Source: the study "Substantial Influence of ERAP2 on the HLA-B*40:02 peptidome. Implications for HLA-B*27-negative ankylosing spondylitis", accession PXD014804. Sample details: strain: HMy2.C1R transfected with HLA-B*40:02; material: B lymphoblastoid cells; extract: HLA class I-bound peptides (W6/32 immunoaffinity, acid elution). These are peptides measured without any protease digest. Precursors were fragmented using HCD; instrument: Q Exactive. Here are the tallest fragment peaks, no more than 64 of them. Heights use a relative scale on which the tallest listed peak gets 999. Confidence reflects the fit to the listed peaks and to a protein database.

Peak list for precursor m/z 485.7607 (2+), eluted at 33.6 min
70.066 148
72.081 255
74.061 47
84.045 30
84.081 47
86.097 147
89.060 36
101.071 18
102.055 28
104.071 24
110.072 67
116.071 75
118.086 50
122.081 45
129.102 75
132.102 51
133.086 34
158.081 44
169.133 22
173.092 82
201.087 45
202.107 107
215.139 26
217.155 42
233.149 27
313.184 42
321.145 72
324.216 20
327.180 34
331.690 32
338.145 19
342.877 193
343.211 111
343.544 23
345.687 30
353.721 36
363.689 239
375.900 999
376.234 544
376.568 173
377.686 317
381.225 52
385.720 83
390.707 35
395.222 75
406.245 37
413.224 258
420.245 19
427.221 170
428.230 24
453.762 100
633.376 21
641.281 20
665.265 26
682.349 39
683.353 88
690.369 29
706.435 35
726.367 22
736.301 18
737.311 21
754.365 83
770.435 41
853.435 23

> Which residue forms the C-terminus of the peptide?
Valine, written V.

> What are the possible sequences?
AEHRM[Oxidation]LVV [99%]

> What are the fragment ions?
imm. V 72.081 | imm. E-H2O 84.045 | imm. L/I 86.097 | imm. E 102.055 | imm. H 110.072 | y1 118.086 | a2 173.092 | b2 201.087 | y2 217.155 | b5++ 321.145 | b3 338.145 | y6-CH4SO++ 353.721 | b6++ 377.686 | y6++ 385.720 | b7++ 427.221 | precursor-CH4SO++ 453.762 | y5 633.376 | b5 641.281 | b6-CH4SO 690.369 | y6-CH4SO 706.435 | a6 726.367 | b6 754.365 | y6 770.435 | b7 853.435